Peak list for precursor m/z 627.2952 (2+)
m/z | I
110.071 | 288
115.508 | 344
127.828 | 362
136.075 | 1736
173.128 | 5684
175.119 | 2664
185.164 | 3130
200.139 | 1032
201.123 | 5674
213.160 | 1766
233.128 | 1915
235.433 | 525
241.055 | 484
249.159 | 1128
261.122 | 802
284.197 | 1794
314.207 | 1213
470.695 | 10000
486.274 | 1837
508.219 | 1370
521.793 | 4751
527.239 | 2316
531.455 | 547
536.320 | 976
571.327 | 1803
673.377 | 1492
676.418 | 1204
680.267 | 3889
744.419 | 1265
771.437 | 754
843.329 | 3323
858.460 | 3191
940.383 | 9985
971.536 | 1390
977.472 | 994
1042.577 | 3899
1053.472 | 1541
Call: SILPYGDSMDR (very high, 99%)
Theoretical neutral mass: 1252.5758 Da
Precursor mass error: +0.0 ppm
Cleavages seen: 6 of 10
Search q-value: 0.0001
Protein match: Collagen alpha-1(XVII) chain (COL17A1, Q9UMD9)
Observed mass: 1252.576 Da
Ions assigned:
175.119 y1
508.219 y4
680.267 y6
843.329 y7
940.383 y8
470.695 y8++
1053.472 y9
527.239 y9++
201.123 b2
314.207 b3
173.128 a2
233.128 internal-PY-CO
261.122 internal-PY
136.075 imm. Y
Apparently also in the isolation window: IVALNAHTFLR/2 at m/z 627.87, with b2 213.160, b3 284.197, y4 536.320, y5 673.377, y6 744.419, y7 858.460, y8 971.536, y9 1042.577

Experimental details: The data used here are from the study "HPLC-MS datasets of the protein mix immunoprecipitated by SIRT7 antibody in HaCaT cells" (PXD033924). The sample derives from Homo sapiens. The sample: strain: HaCaT; material: keratinocyte cell lysate; medium: DMEM with 10% fetal bovine serum. Cleaved with trypsin. MS/MS on Orbitrap Fusion, fragmentation by HCD.